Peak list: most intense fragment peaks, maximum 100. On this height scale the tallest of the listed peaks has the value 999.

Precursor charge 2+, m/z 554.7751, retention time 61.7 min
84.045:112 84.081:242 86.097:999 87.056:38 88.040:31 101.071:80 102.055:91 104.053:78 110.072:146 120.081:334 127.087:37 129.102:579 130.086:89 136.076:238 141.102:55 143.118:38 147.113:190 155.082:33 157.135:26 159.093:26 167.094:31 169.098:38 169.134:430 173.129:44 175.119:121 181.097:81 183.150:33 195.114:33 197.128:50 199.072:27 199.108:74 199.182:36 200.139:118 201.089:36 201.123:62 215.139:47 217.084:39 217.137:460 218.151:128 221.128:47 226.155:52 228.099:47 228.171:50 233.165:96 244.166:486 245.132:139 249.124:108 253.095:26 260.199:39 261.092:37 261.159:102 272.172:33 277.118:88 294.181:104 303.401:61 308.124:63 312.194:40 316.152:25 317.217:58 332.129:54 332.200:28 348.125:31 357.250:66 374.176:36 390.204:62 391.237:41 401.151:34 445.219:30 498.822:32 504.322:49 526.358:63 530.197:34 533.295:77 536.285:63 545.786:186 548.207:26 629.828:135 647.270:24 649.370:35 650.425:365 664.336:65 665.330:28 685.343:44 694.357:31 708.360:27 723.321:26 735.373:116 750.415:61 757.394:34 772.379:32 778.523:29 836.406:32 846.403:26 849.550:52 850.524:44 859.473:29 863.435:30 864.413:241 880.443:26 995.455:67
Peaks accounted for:
L/I immonium	86.097
a2+	217.137
K-NH3 immonium	84.081
y8+	864.413
b2+	245.132
y2+	218.151
y2-H2O+	200.139
y7+	735.373
E-H2O immonium	84.045
E immonium	102.055
M immonium	104.053
y5+	533.295
y9+	995.455
y6+	664.336
y2-NH3+	201.123
y3+	317.217
internal MEA	332.129
b3+	374.176
internal MSE	348.125
b4+	445.219
y8-H2O+	846.403
internal SEV	316.152
Call: LMEAMSEVKA
ID confidence: 99%
PTMs: none | Formula: C46H81N11O16S2 | Monoisotopic mass: 1107.5304 Da | Error: +4.7 ppm | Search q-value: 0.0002 | Residues the ladder does not order: S6-E7, K9-A10

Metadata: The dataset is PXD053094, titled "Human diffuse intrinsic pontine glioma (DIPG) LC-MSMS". The sample analysed here came from Homo sapiens. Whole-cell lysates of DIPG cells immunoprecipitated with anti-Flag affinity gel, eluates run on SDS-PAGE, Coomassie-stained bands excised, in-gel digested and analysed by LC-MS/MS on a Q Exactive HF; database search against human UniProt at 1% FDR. Conditions of this sample: material: anti-Flag immunoprecipitate from whole-cell lysate; extract: Flag affinity pull-down, SDS-PAGE gel bands. Cleavage enzyme: trypsin. Mass spectrometer: Q Exactive HF. Fragmentation method: HCD.